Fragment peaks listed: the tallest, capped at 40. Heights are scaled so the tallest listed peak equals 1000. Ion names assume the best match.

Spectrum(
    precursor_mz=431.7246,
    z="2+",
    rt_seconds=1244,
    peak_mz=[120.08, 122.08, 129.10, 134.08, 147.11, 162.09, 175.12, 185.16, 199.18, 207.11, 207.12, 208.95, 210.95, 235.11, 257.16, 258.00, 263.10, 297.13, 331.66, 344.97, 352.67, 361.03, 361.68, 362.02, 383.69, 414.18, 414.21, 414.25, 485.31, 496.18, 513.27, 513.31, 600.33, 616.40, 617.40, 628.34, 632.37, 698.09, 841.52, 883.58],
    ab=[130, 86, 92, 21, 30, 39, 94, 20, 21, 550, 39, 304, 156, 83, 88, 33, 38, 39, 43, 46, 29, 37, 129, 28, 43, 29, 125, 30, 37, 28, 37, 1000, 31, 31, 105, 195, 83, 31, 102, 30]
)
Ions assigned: imm F 120.08 | y1 175.12 | a2 207.11 | b2 235.11 | y4++ 257.16 | int FD 263.10 | y4 513.31 | y5 628.34
Ranking:
#1 SFDPQIR [0.65]
Neutral mass: 861.435 Da

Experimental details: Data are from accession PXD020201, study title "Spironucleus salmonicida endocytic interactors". The sample was prepared from Spironucleus salmonicida. Conditions of this sample: extract: native anti-HA co-immunoprecipitation eluate. Digestion: trypsin. Acquired on Orbitrap Fusion Lumos.